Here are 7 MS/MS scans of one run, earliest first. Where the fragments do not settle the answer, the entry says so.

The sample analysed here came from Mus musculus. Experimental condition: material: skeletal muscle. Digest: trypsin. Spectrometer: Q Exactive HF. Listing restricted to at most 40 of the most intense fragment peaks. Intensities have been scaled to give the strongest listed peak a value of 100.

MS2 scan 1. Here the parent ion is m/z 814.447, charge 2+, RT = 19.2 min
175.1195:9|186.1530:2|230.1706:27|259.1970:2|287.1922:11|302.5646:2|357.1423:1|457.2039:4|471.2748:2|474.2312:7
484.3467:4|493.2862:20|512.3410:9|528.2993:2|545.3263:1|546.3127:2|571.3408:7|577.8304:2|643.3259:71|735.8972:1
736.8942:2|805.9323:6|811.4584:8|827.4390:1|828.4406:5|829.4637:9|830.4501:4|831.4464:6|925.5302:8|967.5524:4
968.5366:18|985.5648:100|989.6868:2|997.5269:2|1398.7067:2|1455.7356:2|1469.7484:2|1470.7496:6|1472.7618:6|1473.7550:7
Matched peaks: no assignments
Top hit: none found

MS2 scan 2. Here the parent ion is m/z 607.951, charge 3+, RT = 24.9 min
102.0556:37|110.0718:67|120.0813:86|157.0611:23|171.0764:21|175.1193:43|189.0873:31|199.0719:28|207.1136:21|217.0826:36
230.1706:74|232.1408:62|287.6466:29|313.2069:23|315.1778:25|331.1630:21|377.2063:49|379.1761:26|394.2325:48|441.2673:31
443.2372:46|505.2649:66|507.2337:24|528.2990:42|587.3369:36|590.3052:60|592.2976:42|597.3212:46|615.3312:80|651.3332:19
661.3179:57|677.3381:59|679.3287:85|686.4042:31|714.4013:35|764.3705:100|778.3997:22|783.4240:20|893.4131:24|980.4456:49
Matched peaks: 175.1193 is y1 | 232.1408 is y2 | 379.1761 is y3 | 507.2337 is y4 | 377.2063 is b1 | 505.2649 is b2 | 592.2976 is b3 | 679.3287 is b4 | 778.3997 is b5 | 315.1778 is y3-CH4SO | 443.2372 is y4-CH4SO | 590.3052 is y5-CH4SO | 677.3381 is y6-CH4SO | 764.3705 is y7-CH4SO | 893.4131 is y8-CH4SO | 980.4456 is y9-CH4SO | 441.2673 is b2-CH4SO | 528.2990 is b3-CH4SO | 615.3312 is b4-CH4SO | 661.3179 is b4-H2O | 714.4013 is b5-CH4SO | 651.3332 is a4 | 102.0556 is imm(E) | 120.0813 is imm(F) | 230.1706 is cleaved tag
Top hit: [TMT6plex]-M[Oxidation]QSSVSESSFQM[Oxidation]GR (near certain)
Calculated monoisotopic mass: 1820.8236 Da | Share of listed intensity explained: 72% | Protein's organism: Mus musculus

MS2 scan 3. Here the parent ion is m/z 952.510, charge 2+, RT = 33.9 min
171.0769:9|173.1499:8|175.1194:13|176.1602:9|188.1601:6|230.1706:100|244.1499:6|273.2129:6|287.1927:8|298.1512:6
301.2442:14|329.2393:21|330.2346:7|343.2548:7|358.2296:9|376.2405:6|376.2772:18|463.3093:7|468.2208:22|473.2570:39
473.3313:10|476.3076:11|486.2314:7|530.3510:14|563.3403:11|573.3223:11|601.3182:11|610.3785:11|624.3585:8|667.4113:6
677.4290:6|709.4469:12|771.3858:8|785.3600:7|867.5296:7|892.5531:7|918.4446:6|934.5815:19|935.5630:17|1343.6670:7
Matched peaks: 376.2772 is y1 | 473.3313 is y2 | 530.3510 is y3 | 667.4113 is y4 | 358.2296 is b2 | 573.3223 is b4 | 918.4446 is b7-CH4SO | 273.2129 is a1 | 330.2346 is a2 | 230.1706 is cleaved tag
Top hit: [TMT6plex]-AGTNMM[Oxidation]MVGVHGPK[TMT6plex] (long shot); alternatively [TMT6plex]-AGTNMMM[Oxidation]VGVHGPK[TMT6plex] (long shot); alternatively [TMT6plex]-AGTNM[Oxidation]MMVGVHGPK[TMT6plex] (long shot)
The peaks do not settle the modification site.
Protein's organism: Mus musculus

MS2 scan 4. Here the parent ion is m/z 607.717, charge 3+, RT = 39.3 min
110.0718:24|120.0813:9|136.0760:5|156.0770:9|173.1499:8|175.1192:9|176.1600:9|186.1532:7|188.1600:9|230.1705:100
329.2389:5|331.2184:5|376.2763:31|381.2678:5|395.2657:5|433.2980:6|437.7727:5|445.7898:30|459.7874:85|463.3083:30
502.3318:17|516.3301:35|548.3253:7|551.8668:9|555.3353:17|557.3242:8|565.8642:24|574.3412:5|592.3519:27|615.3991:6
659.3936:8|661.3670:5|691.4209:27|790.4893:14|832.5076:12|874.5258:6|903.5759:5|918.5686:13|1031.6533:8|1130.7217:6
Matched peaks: 376.2763 is y1 | 463.3083 is y2 | 592.3519 is y3 | 691.4209 is y4 | 790.4893 is y5 | 903.5759 is y6 | 331.2184 is b1 | 395.2657 is b3²⁺ | 918.5686 is b4 | 459.7874 is b4²⁺ | 1031.6533 is b5 | 516.3301 is b5²⁺ | 1130.7217 is b6 | 565.8642 is b6²⁺ | 615.3991 is b7²⁺ | 574.3412 is y3-H2O | 230.1705 is cleaved tag
Top hit: [TMT6plex]-TK[TMT6plex]TEIVVESK[TMT6plex] (near certain)
Calculated monoisotopic mass: 1820.1228 Da | Share of listed intensity explained: 65% | Protein's organism: Mus musculus

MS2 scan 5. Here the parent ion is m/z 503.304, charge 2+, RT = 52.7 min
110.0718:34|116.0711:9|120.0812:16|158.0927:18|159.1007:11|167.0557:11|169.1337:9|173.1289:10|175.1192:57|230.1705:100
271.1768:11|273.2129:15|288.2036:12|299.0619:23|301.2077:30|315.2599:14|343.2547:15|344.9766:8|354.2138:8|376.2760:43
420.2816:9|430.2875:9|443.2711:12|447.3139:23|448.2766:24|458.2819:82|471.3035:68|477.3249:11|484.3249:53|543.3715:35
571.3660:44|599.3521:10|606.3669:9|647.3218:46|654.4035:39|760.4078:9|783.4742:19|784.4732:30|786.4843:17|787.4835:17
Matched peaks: no assignments
Top hit: no reliable match

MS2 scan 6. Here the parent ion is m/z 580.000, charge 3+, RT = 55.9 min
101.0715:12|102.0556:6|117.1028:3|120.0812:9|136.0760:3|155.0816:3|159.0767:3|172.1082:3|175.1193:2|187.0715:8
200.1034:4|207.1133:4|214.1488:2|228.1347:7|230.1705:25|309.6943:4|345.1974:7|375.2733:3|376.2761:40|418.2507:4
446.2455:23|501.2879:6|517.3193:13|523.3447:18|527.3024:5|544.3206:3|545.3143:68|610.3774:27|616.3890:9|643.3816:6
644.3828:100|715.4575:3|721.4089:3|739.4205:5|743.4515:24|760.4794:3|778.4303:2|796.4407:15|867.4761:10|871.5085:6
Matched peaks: 376.2761 is y1 | 523.3447 is y2 | 610.3774 is y3 | 739.4205 is y4 | 796.4407 is y5 | 867.4761 is y6 | 345.1974 is b1 | 446.2455 is b2 | 545.3143 is b3 | 644.3828 is b4 | 743.4515 is b5 | 871.5085 is b6 | 721.4089 is y4-H2O | 778.4303 is y5-H2O | 527.3024 is b3-H2O | 418.2507 is a2 | 517.3193 is a3 | 616.3890 is a4 | 715.4575 is a5 | 159.0767 is int. GE-CO | 172.1082 is int. QA-CO | 187.0715 is int. GE | 200.1034 is int. QA | 228.1347 is int. VQ | 101.0715 is imm(Q) | 102.0556 is imm(E) | 120.0812 is imm(F) | 230.1705 is cleaved tag
Top hit: [TMT6plex]-DTVVVQAGESFK[TMT6plex] (near certain)
Calculated monoisotopic mass: 1736.9714 Da | Share of listed intensity explained: 92% | Protein's organism: Mus musculus

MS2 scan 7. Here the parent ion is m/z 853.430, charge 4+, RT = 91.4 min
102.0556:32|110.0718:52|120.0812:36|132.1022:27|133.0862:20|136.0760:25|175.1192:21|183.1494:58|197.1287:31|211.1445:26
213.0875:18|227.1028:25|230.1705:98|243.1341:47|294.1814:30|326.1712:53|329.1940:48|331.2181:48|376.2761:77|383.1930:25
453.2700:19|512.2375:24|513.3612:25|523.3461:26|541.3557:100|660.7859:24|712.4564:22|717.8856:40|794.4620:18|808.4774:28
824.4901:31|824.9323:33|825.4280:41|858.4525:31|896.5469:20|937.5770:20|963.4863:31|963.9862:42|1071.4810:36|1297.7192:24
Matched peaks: 132.1022 is y1 | 331.2181 is b1 | 541.3557 is b3 | 824.4901 is b5 | 937.5770 is b6 | 717.8856 is b11²⁺ | 824.9323 is b13²⁺ | 963.4863 is b15²⁺ | 243.1341 is y2-H2O | 523.3461 is b3-H2O | 513.3612 is a3 | 326.1712 is int. PLD | 383.1930 is int. PLDG | 512.2375 is int. PLDGE | 102.0556 is imm(E) | 110.0718 is imm(H) | 136.0760 is imm(Y) | 230.1705 is cleaved tag | 825.4280 is b13²⁺ 13C | 963.9862 is b15²⁺ 13C
Top hit: [TMT6plex]-TPIPWLSSGEHVDYNVDVGIPLDGETEEL (very likely)
Calculated monoisotopic mass: 3409.6768 Da | Share of listed intensity explained: 57% | Protein's organism: Mus musculus